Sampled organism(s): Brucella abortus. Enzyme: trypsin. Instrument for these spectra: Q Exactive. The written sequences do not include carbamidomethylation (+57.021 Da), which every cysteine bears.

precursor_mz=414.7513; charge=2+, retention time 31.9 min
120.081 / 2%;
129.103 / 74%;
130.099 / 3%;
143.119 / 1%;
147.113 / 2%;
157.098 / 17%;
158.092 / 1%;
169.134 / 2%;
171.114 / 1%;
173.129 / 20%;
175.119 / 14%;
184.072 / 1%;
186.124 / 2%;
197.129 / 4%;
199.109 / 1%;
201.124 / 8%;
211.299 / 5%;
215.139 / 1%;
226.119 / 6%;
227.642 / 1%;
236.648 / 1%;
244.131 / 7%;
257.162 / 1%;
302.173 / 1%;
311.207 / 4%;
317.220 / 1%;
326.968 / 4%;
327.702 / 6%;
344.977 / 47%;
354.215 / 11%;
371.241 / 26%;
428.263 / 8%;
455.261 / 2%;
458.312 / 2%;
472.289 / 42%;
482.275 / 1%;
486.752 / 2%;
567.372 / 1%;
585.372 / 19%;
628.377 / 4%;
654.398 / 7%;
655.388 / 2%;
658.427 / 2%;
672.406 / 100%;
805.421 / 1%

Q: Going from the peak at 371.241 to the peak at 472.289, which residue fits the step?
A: Subtraction gives 101.048, which matches the residue mass of threonine (T) (101.048).

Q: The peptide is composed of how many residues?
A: 8 residues in total.

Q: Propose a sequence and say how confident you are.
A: GVSLTPVR (prob. 99%)

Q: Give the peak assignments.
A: 175.119 y1 +R, 371.241 y3 +PV, 472.289 y4 +T, 236.648 y4 2+, 585.372 y5 +L, 672.406 y6 +S, 157.098 b2 +GV, 244.131 b3 +S, 158.092 y1-NH3, 257.162 y2-NH3, 354.215 y3-NH3, 455.261 y4-NH3, 227.642 y4-H2O 2+, 654.398 y6-H2O, 327.702 y6-H2O 2+, 226.119 b3-H2O, 129.103 a2, 169.134 internal PV-CO, 171.114 internal TP-CO, 173.129 internal SL-CO, 197.129 internal PV, 199.109 internal TP, 201.124 internal SL, 215.139 internal LT, 302.173 internal SLT

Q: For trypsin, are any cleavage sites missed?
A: There are none.